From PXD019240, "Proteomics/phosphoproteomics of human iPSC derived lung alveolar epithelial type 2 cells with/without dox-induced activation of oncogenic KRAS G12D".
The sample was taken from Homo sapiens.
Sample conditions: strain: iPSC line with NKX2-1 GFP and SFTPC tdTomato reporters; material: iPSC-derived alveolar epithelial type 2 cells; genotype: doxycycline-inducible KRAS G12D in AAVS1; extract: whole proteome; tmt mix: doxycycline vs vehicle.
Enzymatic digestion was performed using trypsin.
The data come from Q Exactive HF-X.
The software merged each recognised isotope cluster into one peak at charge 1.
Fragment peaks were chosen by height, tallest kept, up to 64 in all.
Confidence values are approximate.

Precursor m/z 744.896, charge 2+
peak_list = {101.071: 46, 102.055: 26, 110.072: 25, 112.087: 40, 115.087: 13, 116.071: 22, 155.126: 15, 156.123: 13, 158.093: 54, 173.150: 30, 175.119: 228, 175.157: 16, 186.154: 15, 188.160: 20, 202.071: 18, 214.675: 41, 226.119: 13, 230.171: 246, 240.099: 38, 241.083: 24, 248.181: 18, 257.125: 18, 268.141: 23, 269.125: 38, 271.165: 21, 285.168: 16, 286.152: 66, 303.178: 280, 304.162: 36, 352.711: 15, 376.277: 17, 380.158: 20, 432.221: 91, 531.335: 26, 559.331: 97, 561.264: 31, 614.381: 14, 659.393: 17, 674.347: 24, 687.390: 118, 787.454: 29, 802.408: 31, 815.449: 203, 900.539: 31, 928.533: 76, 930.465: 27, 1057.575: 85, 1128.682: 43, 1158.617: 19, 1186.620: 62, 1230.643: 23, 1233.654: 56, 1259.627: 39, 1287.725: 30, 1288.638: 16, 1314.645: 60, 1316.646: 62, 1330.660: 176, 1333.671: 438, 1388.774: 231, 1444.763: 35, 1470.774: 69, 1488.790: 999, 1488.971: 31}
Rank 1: (+229.16)-TK(+100.02)QQIEEQR (confidence 90%)
Elemental formula: C59[13C]4H106N17[15N]O23
Calculated mass: 1487.7783 Da
Share of listed intensity explained: 62%
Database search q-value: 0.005
Source protein: Flotillin-1 (FLOT1, O75955)
Location: 245-253
Fragment ions: 101.071 -> imm Q, 102.055 -> imm E, 112.087 -> imm R-NH3, 158.093 -> y1-NH3, 175.119 -> y1, 230.171 -> whole tag, 285.168 -> y2-H2O, 286.152 -> y2-NH3, 303.178 -> y2, 432.221 -> y3, 531.335 -> a2, 559.331 -> b2, 561.264 -> y4, 659.393 -> a3, 674.347 -> y5, 687.390 -> b3, 787.454 -> a4, 802.408 -> y6, 815.449 -> b4, 900.539 -> a5, 928.533 -> b5, 930.465 -> y7, 1057.575 -> b6, 1158.617 -> a7, 1186.620 -> b7, 1488.790 -> prec